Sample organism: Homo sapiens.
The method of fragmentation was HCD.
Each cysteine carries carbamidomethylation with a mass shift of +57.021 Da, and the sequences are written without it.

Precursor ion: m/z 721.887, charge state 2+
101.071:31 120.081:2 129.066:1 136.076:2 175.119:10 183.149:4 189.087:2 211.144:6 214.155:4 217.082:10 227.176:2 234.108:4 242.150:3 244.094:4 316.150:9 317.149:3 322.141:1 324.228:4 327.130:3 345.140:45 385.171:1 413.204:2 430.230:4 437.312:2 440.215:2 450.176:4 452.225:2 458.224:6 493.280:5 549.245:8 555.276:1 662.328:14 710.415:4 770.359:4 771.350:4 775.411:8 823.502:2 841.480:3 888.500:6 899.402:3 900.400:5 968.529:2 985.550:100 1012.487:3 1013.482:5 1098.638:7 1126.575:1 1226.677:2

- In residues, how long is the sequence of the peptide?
  12 residues.

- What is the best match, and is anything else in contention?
  TDQLPLIIVCDR
Est. probability: 0.99

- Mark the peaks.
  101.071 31 imm(Q)
120.081 2 ?
129.066 1 ?
136.076 2 ?
175.119 10 y(1)
183.149 4 int LP-CO
189.087 2 a(2)
211.144 6 int LP
214.155 4 int QL-CO
217.082 10 b(2)
227.176 2 int LI
234.108 4 ?
242.150 3 int QL
244.094 4 int DQ
316.150 9 ?
317.149 3 a(3)
322.141 1 ?
324.228 4 int LPL
327.130 3 b(3)-H2O
345.140 45 b(3)
385.171 1 ?
413.204 2 ?
430.230 4 a(4)
437.312 2 int LPLI
440.215 2 b(4)-H2O
450.176 4 y(3)
452.225 2 ?
458.224 6 b(4)
493.280 5 y(8)++
549.245 8 y(4)
555.276 1 b(5)
662.328 14 y(5)
710.415 4 ?
770.359 4 ?
771.350 4 ?
775.411 8 y(6)
823.502 2 ?
841.480 3 ?
888.500 6 y(7)
899.402 3 ?
900.400 5 ?
968.529 2 y(8)-NH3
985.550 100 y(8)
1012.487 3 ?
1013.482 5 ?
1098.638 7 y(9)
1126.575 1 ?
1226.677 2 ?